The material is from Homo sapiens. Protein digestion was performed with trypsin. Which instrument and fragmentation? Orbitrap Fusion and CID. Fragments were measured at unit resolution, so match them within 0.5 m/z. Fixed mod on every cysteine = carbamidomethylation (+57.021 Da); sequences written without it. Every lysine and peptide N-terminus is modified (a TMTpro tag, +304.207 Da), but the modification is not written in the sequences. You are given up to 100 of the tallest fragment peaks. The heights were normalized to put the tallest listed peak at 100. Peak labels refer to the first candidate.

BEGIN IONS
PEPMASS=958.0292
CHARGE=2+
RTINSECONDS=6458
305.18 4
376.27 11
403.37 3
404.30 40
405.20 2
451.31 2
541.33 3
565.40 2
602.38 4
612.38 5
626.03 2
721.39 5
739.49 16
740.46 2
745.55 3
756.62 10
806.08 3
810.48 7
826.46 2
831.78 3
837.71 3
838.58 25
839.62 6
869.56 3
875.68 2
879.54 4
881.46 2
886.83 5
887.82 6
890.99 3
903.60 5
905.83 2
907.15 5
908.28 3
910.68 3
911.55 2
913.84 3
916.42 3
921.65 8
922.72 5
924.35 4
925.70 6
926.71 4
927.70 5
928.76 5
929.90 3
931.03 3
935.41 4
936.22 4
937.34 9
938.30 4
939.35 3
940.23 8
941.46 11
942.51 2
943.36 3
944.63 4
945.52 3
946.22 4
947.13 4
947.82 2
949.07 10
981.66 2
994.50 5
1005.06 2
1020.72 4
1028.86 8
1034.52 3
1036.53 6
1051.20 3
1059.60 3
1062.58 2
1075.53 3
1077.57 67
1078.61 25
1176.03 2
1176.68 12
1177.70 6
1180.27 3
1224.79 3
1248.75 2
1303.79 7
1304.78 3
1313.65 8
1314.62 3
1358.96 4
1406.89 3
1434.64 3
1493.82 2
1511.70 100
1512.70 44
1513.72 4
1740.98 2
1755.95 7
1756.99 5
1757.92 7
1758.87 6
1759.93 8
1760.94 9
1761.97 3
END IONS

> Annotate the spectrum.
881.46 y7
1077.57 y9
1176.68 y10
1313.65 y11
1511.70 y13
756.62 y13++
404.30 b1
602.38 b3
739.49 b4
838.58 b5
1406.89 b10
1740.98 b13
1059.60 y9-H2O
1493.82 y13-H2O
376.27 a1
810.48 a5
949.07 p-H2O++
405.20 b1 13C
740.46 b4 13C
839.62 b5 13C
1078.61 y9 13C
1177.70 y10 13C
1314.62 y11 13C
1512.70 y13 13C

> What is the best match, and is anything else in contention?
VPTHVPVCVLGNYR
Confidence: very high

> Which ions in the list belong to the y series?
y7, y9, y10, y11 and y13.

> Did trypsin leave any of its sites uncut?
No missed sites.

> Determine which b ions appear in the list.
b1, b3, b4, b5, b10 and b13.